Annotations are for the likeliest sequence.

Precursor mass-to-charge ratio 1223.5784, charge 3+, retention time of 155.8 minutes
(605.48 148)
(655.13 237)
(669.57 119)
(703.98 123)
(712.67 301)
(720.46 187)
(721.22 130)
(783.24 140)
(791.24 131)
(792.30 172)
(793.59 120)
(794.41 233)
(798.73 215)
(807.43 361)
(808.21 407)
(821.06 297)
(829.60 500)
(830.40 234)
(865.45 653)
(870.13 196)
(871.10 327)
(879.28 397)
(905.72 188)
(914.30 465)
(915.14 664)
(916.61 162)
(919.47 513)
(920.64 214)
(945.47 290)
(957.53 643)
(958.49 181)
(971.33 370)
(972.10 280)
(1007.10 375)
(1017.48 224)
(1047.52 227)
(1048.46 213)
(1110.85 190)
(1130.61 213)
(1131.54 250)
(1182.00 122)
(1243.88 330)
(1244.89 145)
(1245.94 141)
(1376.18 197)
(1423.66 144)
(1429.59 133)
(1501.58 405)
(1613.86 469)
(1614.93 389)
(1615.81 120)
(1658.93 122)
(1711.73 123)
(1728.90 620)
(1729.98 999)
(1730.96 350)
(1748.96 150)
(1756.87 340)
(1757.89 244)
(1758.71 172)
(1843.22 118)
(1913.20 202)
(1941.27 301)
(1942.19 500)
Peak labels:
y7 945.47
y9 +NA 1130.61
y10 +L 1243.88
y12 +GE 1429.59
y14 +PS 1613.86
y14²⁺ 807.43
y15 +D 1728.90
b3 +(tmt)-EFV 605.48
b4 +D 720.46
b6 +AQ 919.47
b8 +GA 1047.52
b10²⁺ +NM(ox) 655.13
b11 +D 1423.66
b13²⁺ +YA 829.60
b14 +V 1756.87
b15²⁺ +A 914.30
b16²⁺ +I 971.33
b26²⁺ 1501.58
b15-H2O²⁺ 905.72
b6 isotope 920.64
y10 isotope 1244.89
y14 isotope 1614.93
b14 isotope 1757.89
Top candidate: (tmt)-EFVDAQGANM(ox)DYAVAIDPSGELNANYFQAFR
Match probability: 90%
Formula: C160[13C]4H239N40[15N]O53S
Calculated monoisotopic mass: 3667.7092 Da
Backbone bonds with an ion: 16 of 30
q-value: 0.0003
Order not fixed by the main ion series: E1-V3, A5-Q6, G7-A8, N9-M10, Y12-A13, P18-S19, G20-E21, N23-A24, N25-Y26, F27-R31

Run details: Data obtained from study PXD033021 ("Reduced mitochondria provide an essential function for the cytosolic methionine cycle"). The sample was prepared from Paratrimastix pyriformis. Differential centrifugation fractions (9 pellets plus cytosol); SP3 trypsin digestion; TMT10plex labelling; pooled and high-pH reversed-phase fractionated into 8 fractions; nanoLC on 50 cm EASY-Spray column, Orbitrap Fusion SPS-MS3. The sample: material: cells; tmt channels: differential centrifugation subcellular fractions (LOPIT). Digestion protease: trypsin. The peptide ions were fragmented by CID; the mass spectrometer was Orbitrap Fusion. Fragments were measured at unit resolution, so match them within 0.5 m/z.